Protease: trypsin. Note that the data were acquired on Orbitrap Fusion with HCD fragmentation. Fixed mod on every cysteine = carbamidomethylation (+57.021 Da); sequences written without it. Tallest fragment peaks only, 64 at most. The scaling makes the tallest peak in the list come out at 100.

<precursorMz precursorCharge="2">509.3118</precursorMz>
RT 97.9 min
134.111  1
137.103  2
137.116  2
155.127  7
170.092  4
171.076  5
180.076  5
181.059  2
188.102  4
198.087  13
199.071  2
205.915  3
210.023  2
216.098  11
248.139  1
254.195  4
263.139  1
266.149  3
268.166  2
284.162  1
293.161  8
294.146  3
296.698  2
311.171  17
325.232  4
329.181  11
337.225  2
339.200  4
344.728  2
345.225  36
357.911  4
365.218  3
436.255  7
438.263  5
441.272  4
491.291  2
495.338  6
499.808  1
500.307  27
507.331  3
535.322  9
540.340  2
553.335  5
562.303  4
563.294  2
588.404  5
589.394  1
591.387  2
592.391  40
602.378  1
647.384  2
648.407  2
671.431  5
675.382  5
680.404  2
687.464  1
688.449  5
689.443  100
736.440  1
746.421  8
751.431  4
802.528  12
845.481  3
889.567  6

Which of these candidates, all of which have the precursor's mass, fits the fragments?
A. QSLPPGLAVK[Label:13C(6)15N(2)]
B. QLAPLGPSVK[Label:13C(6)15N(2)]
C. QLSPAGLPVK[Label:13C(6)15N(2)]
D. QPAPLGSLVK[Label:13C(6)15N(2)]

The answer is QSLPPGLAVK[Label:13C(6)15N(2)], option A.

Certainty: 99%
Peak identities: y1 155.127; y2 254.195; y3 325.232; y5 495.338; y6 592.391; y6^2 296.698; y7 689.443; y7^2 345.225; y8 802.528; y9 889.567; b2 216.098; b3 329.181; y1-18 137.116; b2-18 198.087; b2-17 199.071; b3-18 311.171; b6-18 562.303; b7-18 675.382; b8-18 746.421; b9-18 845.481; a2 188.102; precursor-18^2 500.307; int PGL 268.166; int PGLA 339.200; int LPPG 365.218; int PPGLA 436.255; int PPGLAV 535.322